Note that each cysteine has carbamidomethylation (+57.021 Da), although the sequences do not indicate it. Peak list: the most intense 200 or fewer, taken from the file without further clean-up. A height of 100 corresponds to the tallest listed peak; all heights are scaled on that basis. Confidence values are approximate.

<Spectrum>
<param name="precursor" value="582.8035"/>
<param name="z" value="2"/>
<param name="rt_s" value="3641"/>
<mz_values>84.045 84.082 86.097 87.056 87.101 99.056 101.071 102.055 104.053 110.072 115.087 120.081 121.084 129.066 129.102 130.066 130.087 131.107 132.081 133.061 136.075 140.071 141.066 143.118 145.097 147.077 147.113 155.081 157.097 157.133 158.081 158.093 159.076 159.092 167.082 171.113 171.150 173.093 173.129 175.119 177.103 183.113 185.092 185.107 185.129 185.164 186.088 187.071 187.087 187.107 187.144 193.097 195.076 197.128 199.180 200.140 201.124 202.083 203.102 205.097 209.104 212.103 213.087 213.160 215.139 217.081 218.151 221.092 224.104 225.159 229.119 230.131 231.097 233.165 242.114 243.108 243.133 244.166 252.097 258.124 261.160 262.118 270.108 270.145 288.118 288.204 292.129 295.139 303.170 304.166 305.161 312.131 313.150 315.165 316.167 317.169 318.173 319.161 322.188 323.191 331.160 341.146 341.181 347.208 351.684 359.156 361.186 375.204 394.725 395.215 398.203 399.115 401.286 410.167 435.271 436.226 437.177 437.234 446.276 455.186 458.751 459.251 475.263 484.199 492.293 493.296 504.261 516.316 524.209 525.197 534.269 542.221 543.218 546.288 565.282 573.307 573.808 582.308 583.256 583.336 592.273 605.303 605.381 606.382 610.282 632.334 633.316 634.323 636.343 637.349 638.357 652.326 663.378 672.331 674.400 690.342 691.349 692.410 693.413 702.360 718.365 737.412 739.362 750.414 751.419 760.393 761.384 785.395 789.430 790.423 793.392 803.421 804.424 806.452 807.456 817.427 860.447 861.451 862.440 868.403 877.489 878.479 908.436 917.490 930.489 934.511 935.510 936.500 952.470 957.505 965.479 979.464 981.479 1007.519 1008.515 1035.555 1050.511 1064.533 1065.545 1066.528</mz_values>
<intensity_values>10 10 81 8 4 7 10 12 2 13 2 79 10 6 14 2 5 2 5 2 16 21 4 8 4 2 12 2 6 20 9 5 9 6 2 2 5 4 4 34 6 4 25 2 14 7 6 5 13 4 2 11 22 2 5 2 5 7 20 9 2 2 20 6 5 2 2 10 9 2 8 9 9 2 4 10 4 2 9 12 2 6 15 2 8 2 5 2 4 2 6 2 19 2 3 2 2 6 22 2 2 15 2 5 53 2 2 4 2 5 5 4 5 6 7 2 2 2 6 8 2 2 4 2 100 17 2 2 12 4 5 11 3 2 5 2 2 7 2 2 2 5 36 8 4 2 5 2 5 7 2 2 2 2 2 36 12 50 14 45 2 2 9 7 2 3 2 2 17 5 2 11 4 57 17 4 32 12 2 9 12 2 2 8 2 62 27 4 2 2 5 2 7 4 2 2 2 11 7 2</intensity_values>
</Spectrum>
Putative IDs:
- ETGANSIGLFR (firm)
Modified residues: none | Elemental formula: C50H81N15O17 | Mass error: -0.9 ppm | Intensity explained: 51% | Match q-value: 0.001 | Precursor neutral mass: 1163.592 Da | Peptide ends: one end was not made by the enzyme
Labelled peaks:
imm E-H2O: 84.045
imm L/I: 86.097
imm N: 87.056
imm L/I isotope: 87.101
int. GA-CO: 101.071
a1: 102.055
imm F: 120.081
imm F isotope: 121.084
int. GA: 129.066
int. TG-H2O: 141.066
int. IG-CO: 143.118
y1-NH3: 158.093
int. TG: 159.076
int. IG: 171.113
int. SI-CO: 173.129
y1: 175.119
int. SI-H2O: 183.113
int. AN: 186.088
int. SI: 201.124
int. NS: 202.083
a2: 203.102
b2-H2O: 213.087
b2: 231.097
int. LF-CO: 233.165
int. GAN: 243.108
int. LF: 261.160
b3-H2O: 270.108
b3: 288.118
y2-NH3: 305.161
int. NSI: 315.165
y2: 322.188
y2 isotope: 323.191
a4: 331.160
b4-H2O: 341.146
b4: 359.156
y7-H2O^2: 394.725
y7-NH3^2: 395.215
y3: 435.271
b5-H2O: 455.186
y9-H2O^2: 458.751
y9-NH3^2: 459.251
y4-NH3: 475.263
y4: 492.293
y4 isotope: 493.296
b6-H2O: 542.221
y5: 605.381
y5 isotope: 606.382
y6-H2O: 674.400
y6: 692.410
y6 isotope: 693.413
y7-NH3: 789.430
y7: 806.452
y7 isotope: 807.456
y8: 877.489
y9-NH3: 917.490
y9: 934.511
y9 isotope: 935.510
y10: 1035.555

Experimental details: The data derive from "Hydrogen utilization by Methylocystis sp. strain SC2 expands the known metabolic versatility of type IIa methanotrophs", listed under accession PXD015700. The biological source of the sample is Methylocystis hydrogenophila. Sample conditions: strain: SC2; material: cells. Protein cleavage by trypsin. Data were collected on Q Exactive.